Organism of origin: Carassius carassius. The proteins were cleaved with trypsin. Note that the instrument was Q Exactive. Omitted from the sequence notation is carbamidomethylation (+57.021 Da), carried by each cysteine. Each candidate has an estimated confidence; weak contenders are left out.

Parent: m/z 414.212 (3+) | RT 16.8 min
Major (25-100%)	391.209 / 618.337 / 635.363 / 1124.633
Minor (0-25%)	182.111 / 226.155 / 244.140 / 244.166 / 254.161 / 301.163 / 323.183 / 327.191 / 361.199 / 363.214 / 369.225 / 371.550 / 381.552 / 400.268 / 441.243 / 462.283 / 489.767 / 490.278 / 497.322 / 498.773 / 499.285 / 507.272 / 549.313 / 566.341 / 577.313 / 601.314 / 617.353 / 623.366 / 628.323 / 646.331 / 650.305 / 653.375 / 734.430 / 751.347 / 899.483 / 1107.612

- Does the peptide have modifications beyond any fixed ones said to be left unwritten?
  The answer is yes: phosphorylation on S6.

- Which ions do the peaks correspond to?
  y2 +PK = 244.166, y3 +R = 400.268, y4 +P = 497.322, y6 +SS(+79.97) = 751.347, b2 +RS = 244.140, b3 +F = 391.209, b4 +V = 490.278, b5 +S = 577.313, y2-H2O = 226.155, y5-H3PO4 = 566.341, y6-H3PO4 = 653.375, y6-H3PO4²⁺ = 327.191, b6-H3PO4 = 646.331, b8-H3PO4 = 899.483, b9-H3PO4²⁺ = 498.773, a3 = 363.214, a4 = 462.283, a5 = 549.313, p-H3PO4³⁺ = 381.552, int. PR = 254.161

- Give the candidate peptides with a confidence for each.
  - RSFVSS(+79.97)PRPK (0.99)